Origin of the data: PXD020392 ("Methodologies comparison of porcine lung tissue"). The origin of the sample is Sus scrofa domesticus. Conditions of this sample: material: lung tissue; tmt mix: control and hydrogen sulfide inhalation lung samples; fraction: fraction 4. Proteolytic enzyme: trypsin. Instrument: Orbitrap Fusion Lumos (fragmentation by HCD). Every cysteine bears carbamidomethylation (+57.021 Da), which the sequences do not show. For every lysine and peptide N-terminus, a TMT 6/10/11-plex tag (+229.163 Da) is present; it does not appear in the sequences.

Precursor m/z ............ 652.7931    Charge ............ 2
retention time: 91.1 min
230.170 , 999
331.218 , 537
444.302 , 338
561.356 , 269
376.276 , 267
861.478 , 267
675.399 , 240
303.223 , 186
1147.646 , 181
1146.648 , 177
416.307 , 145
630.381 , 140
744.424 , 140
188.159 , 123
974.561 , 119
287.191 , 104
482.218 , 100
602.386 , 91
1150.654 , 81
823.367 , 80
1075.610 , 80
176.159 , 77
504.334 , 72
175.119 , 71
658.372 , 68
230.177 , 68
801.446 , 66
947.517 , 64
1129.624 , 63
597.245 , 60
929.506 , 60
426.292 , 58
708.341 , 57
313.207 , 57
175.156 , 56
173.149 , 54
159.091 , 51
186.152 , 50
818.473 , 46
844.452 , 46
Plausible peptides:
1. EFSDDCFR (confidence 90%)
PTMs: only the fixed ones
Molecular formula: C53[13C]4H82N13[15N]O19S
Precursor error: +0.8 ppm
Order not shown by the fragments: E1-D4, C6-F7
Marked peaks: 175.12: y1, 482.22: y3, 597.25: y4, 708.34: b4, 823.37: b5, 331.22: a1, 230.17: whole tag